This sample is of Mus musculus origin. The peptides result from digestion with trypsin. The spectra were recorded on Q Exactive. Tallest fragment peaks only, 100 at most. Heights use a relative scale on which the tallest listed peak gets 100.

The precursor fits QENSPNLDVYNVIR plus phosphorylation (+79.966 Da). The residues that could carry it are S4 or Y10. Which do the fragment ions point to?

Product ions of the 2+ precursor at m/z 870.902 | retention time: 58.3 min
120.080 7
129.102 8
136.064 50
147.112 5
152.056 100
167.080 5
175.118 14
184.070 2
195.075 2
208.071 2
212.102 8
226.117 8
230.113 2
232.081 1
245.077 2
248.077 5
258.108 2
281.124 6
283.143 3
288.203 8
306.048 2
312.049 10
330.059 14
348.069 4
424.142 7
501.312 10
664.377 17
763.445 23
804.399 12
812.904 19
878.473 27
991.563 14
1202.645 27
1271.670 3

y6 at 763.445, y7 at 878.473 and y10 at 1202.645 will fit S4 but will not fit Y10. Site = S4; peptide = QENS[Phospho]PNLDVYNVIR.

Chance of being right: 0.99
Fragment annotation:
878.473 y7
1202.645 y10
763.445 y6
664.377 y5
175.118 y1
991.563 y8
501.312 y4
288.203 y2
1271.670 y11-H3PO4
258.108 b2
230.113 a2